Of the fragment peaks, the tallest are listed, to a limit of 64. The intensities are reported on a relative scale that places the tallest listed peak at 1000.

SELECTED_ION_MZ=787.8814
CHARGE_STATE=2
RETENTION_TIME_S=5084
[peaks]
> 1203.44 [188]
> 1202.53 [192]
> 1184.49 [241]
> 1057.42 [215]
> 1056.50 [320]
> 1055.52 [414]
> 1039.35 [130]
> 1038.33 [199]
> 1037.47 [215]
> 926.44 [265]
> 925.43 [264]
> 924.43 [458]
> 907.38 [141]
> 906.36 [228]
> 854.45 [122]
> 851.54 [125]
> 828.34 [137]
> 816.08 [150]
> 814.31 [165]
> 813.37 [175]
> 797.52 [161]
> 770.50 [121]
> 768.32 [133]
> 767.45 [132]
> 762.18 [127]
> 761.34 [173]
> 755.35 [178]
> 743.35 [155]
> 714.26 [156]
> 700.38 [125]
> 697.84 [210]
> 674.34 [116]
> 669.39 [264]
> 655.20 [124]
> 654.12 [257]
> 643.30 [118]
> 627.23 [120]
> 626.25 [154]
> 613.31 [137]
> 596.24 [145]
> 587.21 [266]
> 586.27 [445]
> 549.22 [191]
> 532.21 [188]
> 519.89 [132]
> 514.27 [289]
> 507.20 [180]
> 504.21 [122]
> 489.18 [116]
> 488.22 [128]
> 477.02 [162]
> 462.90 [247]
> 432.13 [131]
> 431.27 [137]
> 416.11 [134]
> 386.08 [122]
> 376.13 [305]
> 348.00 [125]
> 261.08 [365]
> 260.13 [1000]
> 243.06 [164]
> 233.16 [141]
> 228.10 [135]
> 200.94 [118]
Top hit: QVGYTPDYMFLLQ
Confidence: confident, 99%
Modified residues: none
Formula: C74H107N15O21S
Error: -0.3 ppm
Precursor neutral mass: 1573.748 Da
Specificity: one end was not made by the enzyme
Fragment annotation:
* 228.10 = b2
* 260.13 = y2
* 431.27 = b4-NH3
* 532.21 = b5-NH3
* 549.22 = b5
* 743.35 = b7-H2O
* 761.34 = b7
* 906.36 = b8-H2O
* 924.43 = b8
* 925.43 = b8 iso1
* 1037.47 = b9-H2O
* 1055.52 = b9
* 1056.50 = b9 iso1
* 1184.49 = b10-H2O
* 1202.53 = b10

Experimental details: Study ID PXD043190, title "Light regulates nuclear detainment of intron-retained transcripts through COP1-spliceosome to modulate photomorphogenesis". The analysed material came from Arabidopsis thaliana. Experimental condition: genotype: DCS6 overexpression (YFP tag); treatment: immunoprecipitation bait DCS6 (YFP tag). The digestion used trypsin. The instrument was Orbitrap Fusion, and the fragmentation method was HCD. Fragments were measured at unit resolution, so match them within 0.5 m/z.